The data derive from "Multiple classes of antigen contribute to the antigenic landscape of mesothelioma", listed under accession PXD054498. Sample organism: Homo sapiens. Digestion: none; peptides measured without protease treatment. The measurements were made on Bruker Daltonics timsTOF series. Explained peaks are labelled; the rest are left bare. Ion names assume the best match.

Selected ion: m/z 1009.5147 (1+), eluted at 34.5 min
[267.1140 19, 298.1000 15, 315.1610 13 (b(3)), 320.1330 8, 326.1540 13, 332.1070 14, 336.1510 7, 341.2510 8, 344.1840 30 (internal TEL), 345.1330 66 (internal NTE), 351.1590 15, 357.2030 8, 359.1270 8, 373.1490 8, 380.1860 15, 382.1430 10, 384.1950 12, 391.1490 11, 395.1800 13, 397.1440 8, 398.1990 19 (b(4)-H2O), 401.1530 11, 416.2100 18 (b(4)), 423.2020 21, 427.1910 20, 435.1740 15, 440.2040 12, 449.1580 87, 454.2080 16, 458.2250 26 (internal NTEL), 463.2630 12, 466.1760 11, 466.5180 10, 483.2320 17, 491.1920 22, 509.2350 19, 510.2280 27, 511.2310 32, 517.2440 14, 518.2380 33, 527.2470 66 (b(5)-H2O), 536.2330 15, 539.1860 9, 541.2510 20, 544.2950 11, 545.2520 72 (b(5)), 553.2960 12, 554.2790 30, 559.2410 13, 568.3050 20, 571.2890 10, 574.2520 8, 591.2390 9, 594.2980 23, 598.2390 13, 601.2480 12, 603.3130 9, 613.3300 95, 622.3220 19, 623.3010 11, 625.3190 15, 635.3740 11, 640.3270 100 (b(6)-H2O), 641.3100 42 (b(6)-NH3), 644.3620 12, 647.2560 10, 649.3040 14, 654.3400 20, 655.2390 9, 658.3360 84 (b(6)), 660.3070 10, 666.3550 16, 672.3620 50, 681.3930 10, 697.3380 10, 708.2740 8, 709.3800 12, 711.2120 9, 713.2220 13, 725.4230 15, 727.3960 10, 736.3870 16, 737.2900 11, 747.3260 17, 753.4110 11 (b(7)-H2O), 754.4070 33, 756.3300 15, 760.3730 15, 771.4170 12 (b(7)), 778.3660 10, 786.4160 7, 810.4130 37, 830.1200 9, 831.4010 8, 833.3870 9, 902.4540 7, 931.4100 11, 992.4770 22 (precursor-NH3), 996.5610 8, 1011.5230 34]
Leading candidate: TVNTELLGY, probability 99%
PTMs: none; Theoretical neutral mass: 1008.5128 Da; Mass error: -5.3 ppm; Bond coverage: 5 of 8; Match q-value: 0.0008; Protein: Ataxin-10 (ATXN10, Q9UBB4); Species: Homo sapiens